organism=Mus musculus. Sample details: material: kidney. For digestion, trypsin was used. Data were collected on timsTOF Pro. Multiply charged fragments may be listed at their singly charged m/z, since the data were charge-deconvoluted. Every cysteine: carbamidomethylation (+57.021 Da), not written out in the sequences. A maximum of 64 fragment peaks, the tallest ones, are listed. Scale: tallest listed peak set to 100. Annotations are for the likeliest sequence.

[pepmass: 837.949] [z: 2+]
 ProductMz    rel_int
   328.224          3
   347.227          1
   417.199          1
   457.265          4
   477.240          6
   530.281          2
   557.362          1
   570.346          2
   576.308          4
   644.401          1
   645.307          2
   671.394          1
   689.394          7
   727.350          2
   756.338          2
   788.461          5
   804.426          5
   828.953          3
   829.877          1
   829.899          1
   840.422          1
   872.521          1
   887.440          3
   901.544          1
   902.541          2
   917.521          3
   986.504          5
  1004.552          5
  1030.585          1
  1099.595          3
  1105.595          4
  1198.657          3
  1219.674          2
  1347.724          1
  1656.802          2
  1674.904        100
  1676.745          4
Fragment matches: 417.20 -> b3 | 477.24 -> y5 | 530.28 -> b4 | 576.31 -> y6 | 645.31 -> b5 | 689.39 -> y7 | 756.34 -> b6-H2O | 788.46 -> y8 | 828.95 -> precursor-H2O++ | 887.44 -> b7 | 901.54 -> y9 | 986.50 -> b8 | 1030.59 -> y10 | 1099.60 -> b9 | 1198.66 -> b10
Assignment: K(+86.04)SDIDEIVLVGGSTR (very likely, 90%)
Molecular formula: C71H123N19O27
Calculated monoisotopic mass: 1673.8836 Da
Share of listed intensity explained: 25%
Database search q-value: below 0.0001
Protein match: Endoplasmic reticulum chaperone BiP (Hspa5, P20029)